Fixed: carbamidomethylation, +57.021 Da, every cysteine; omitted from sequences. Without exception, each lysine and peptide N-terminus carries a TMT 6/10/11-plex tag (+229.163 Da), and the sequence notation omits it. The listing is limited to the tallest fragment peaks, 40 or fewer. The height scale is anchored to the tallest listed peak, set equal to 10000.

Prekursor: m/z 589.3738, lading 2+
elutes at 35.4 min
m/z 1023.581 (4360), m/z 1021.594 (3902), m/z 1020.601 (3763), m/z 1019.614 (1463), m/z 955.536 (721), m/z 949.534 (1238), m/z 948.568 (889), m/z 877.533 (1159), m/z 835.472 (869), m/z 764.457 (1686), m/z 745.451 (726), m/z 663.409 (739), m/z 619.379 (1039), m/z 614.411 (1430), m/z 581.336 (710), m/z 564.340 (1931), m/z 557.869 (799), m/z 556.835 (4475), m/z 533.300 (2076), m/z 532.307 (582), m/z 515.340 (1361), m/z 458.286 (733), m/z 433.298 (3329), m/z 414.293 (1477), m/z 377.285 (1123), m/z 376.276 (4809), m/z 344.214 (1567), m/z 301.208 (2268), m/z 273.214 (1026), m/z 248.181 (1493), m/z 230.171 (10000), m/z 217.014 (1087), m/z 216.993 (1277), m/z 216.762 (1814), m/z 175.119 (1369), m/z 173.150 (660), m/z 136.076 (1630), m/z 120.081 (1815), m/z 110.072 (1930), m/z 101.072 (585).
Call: ALTVMGK
Reliability: 99%
Modifications: only the fixed ones
Elemental formula: C47[13C]8H98N10[15N]2O13S
Mass error: +2.1 ppm
Explained intensity: 42%
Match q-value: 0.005
Specificity: one end was not made by the enzyme
Matched peaks:
* 230.171 = tag ion
* 273.214 = a1
* 301.208 = b1
* 376.276 = y1
* 414.293 = b2
* 433.298 = y2
* 515.340 = b3
* 564.340 = y3
* 614.411 = b4
* 663.409 = y4
* 745.451 = b5
* 764.457 = y5
* 877.533 = y6

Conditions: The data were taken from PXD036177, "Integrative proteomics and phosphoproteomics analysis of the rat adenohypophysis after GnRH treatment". Organism of origin: Rattus norvegicus. The sample: material: adenohypophysis; multiplexed conditions: negative control and GnRH (gonadorelin) treated. Digested with trypsin. Precursors were fragmented using HCD; instrument: Q Exactive HF.